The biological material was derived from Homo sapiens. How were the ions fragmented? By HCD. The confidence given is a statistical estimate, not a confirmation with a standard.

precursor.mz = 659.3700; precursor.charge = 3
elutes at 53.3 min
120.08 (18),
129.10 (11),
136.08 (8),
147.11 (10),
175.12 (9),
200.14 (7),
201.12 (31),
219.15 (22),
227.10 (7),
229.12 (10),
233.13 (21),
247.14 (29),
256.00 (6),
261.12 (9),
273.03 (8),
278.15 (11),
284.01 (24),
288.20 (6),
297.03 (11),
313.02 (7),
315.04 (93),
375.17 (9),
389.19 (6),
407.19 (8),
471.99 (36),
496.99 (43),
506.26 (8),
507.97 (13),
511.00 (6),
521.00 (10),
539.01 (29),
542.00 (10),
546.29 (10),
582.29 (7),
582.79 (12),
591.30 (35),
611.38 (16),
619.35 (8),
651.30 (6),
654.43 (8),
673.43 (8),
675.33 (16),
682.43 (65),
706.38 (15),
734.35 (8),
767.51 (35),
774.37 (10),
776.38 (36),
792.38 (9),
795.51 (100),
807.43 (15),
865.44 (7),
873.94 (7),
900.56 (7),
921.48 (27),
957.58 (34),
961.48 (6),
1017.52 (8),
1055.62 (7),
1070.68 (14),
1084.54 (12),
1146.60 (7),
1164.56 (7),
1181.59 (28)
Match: LRLVEALPYNTSLVEMK
Match confidence: high, 99%
PTMs: none
Molecular formula: C89H150N22O26S
Monoisotopic mass: 1975.0812 Da
Share of listed intensity explained: 42%
Protein: Tropomodulin-1 (TMOD1, P28289)
Position in protein: 270-286
Species: Homo sapiens
Order taken from the database: L1-E5
Interpreted peaks:
120.08 (18) <?>,
129.10 (11) <y1-H2O>,
136.08 (8) <imm. Y>,
147.11 (10) <y1>,
175.12 (9) <?>,
200.14 (7) <?>,
201.12 (31) <?>,
219.15 (22) <?>,
227.10 (7) <?>,
229.12 (10) <?>,
233.13 (21) <?>,
247.14 (29) <?>,
256.00 (6) <?>,
261.12 (9) <y2-NH3>,
273.03 (8) <?>,
278.15 (11) <y2>,
284.01 (24) <?>,
288.20 (6) <?>,
297.03 (11) <?>,
313.02 (7) <?>,
315.04 (93) <?>,
375.17 (9) <internal-PYN>,
389.19 (6) <y3-H2O>,
407.19 (8) <y3>,
471.99 (36) <?>,
496.99 (43) <?>,
506.26 (8) <y4>,
507.97 (13) <?>,
511.00 (6) <?>,
521.00 (10) <?>,
539.01 (29) <?>,
542.00 (10) <?>,
546.29 (10) <?>,
582.29 (7) <y10-H2O 2+>,
582.79 (12) <y10-NH3 2+>,
591.30 (35) <y10 2+>,
611.38 (16) <b5>,
619.35 (8) <y5>,
651.30 (6) <?>,
654.43 (8) <a6>,
673.43 (8) <?>,
675.33 (16) <?>,
682.43 (65) <b6>,
706.38 (15) <y6>,
734.35 (8) <?>,
767.51 (35) <a7>,
774.37 (10) <?>,
776.38 (36) <?>,
792.38 (9) <?>,
795.51 (100) <b7>,
807.43 (15) <y7>,
865.44 (7) <?>,
873.94 (7) <?>,
900.56 (7) <?>,
921.48 (27) <y8>,
957.58 (34) <?>,
961.48 (6) <?>,
1017.52 (8) <?>,
1055.62 (7) <b9>,
1070.68 (14) <?>,
1084.54 (12) <y9>,
1146.60 (7) <?>,
1164.56 (7) <y10-NH3>,
1181.59 (28) <y10>